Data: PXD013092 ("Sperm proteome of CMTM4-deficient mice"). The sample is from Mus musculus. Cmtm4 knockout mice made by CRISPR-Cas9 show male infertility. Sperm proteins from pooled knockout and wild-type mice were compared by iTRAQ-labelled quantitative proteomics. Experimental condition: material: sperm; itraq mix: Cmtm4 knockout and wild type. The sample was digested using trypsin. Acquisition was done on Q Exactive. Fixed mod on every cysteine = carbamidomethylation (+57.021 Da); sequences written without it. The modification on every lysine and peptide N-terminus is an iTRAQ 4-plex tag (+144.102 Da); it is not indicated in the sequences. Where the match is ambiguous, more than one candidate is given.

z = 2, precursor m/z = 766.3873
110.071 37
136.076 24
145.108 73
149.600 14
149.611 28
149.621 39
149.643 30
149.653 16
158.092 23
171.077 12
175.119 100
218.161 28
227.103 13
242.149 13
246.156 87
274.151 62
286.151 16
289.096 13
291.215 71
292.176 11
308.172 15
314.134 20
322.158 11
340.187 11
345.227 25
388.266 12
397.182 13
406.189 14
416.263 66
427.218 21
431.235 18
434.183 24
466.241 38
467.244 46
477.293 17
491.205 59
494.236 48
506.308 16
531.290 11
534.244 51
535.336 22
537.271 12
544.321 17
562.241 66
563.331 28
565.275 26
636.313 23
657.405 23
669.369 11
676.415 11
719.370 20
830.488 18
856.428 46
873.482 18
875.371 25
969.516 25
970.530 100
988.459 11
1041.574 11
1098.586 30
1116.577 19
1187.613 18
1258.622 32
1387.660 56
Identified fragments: 145.108 = whole tag, 158.092 = y1-17, 175.119 = y1, 246.156 = a1, 274.151 = b1, 286.151 = y2-17, 289.096 = internal CGA, 314.134 = internal PSE, 406.189 = a2, 427.218 = internal PSEL, 431.235 = y3, 434.183 = b2, 491.205 = b3, 534.244 = a4, 544.321 = y4, 562.241 = b4, 657.405 = y5, 873.482 = y7, 875.371 = b7, 970.530 = y8, 988.459 = b8, 1041.574 = y9, 1098.586 = y10, 1258.622 = y11
Candidates:
#1 ECGAPSELLQQR (firm, 99%)
Modified residues: only the fixed ones
Formula: C60[13C]3H106N19[15N]O22S
Mass error: +1.2 ppm
Share of listed intensity explained: 48%
Bond coverage: 9 of 11